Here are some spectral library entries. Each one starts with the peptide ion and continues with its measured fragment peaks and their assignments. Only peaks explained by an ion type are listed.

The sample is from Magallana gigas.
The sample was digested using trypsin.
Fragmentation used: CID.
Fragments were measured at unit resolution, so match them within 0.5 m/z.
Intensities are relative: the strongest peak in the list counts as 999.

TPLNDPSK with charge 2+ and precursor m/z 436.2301
147.03 66 y1
331.32 134 y3
337.13 73 y6^2
408.27 197 b4-H2O
426.27 147 b4
427.49 999 precursor-H2O^2
541.24 85 b5
Reliability: strong